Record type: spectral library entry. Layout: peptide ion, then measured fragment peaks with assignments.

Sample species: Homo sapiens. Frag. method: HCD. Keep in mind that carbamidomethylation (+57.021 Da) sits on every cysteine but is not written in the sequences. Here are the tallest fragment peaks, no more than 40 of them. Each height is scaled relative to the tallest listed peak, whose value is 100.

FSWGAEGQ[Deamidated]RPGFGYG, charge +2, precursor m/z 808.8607
120.081   32% <imm. F>
130.065   9%
132.081   6%
136.076   14% <imm. Y>
155.081   3% <internal-PG>
159.092   86% <imm. W>
162.091   3%
170.060   5%
187.086   5%
193.097   6%
207.113   12% <a2+>
227.081   5%
235.107   7% <b2+>
239.102   6% <y2+>
244.093   5%
244.108   10% <internal-WG>
246.123   9% <internal-SW-CO>
256.108   4% <internal-SW-H2O>
270.123   4%
274.118   8% <internal-SW>
315.145   6% <internal-WGA>
331.139   6% <internal-SWG>
403.177   5% <b3-H2O+>
460.197   9% <b4-H2O+>
494.239   3%
597.266   16% <y6+>
600.274   5%
753.368   13% <y7+>
882.408   7% <y8+>
939.431   48% <y9+>
992.456   4% <a9+>
1020.448   5% <b9+>
1050.468   6% <y10-H2O+>
1068.473   39% <y10+>
1093.506   4%
1139.510   31% <y11+>
1178.522   4% <y12-H2O+>
1196.531   100% <y12+>
1382.611   18% <y13+>
1469.644   6% <y14+>
Confidence: confident

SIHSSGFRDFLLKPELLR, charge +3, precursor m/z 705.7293
110.071   100% <imm. H>
120.081   21% <imm. F>
129.102   45%
136.076   16%
147.113   7%
173.128   62% <a2+>
175.119   29% <y1+>
201.123   9% <b2+>
225.098   17% <internal-HS>
242.186   6% <internal-LK>
314.195   8% <y5++>
320.171   27% <b3-H2O+>
338.182   32% <b3+>
340.188   5% <internal-PEL>
378.242   5% <y6++>
401.287   13% <y3+>
425.216   6% <b4+>
494.237   6% <b9++>
524.253   6%
564.860   6% <y9++>
567.770   9% <b10++>
580.795   7%
624.310   10% <b11++>
627.383   78% <y5+>
633.019   24%
633.353   32%
639.022   75% <y16+++>
644.844   7%
645.346   8%
699.724   8% <precursor-H2O+++>
755.478   17% <y6+>
802.469   9% <y13++>
845.984   26% <y14++>
868.563   13% <y7+>
880.992   12% <y15-NH3++>
889.501   87% <y15++>
949.525   6% <y16-NH3++>
958.031   41% <y16++>
1151.621   5%
1360.706   5% <b12+>
Confidence: confident

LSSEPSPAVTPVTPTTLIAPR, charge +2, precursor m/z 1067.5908
110.071   12%
120.081   13%
169.097   16% <internal-PA>
175.119   9% <y1+>
185.092   13% <internal-PS>
186.087   16%
201.123   12% <b2+>
268.165   21% <internal-PAV>
270.145   11% <b3-H2O+>
272.172   13% <y2+>
343.208   15% <y3+>
351.204   9%
353.182   22% <internal-PSPA>
369.214   18% <internal-PAVT>
399.186   10% <b4-H2O+>
417.198   9% <b4+>
437.214   8%
452.251   20% <internal-PSPAV>
535.289   11%
551.255   11%
553.300   16% <internal-PSPAVT>
664.345   11%
767.462   13%
767.955   16%
779.367   8%
801.831   11%
850.438   10% <b9-H2O+>
859.495   15% <y17++>
868.513   18%
869.540   11%
878.437   11%
932.355   12%
969.584   11%
991.525   9%
1165.694   100% <y11+>
1222.719   8%
1266.742   65% <y12+>
1365.809   15% <y13+>
1533.901   25% <y15+>
1717.974   10% <y17+>
Confidence: confident

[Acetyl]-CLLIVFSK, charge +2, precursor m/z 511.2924
111.044   19%
120.081   35% <imm. F>
129.055   20%
129.102   30% <y1-H2O+>
130.086   20% <y1-NH3+>
133.086   12%
136.076   13%
147.065   11%
147.113   30% <y1+>
177.069   26%
185.038   19%
185.165   10% <internal-IV-CO>
199.181   22% <internal-LL-CO>
203.049   78% <b1+>
205.064   20%
213.159   14% <internal-IV>
216.134   15% <y2-H2O+>
218.126   11%
227.175   33% <internal-LL>
234.145   60% <y2+>
249.124   11%
284.160   16%
288.137   28% <a2+>
316.133   30% <b2+>
318.149   19%
328.168   11%
340.259   10% <internal-LLI>
381.213   93% <y3+>
401.221   10% <a3+>
431.231   15%
441.251   10%
480.281   75% <y4+>
496.908   11%
497.242   12%
519.732   14%
576.275   10%
593.366   100% <y5+>
706.451   57% <y6+>
819.535   50% <y7+>
920.526   27%
Confidence: confident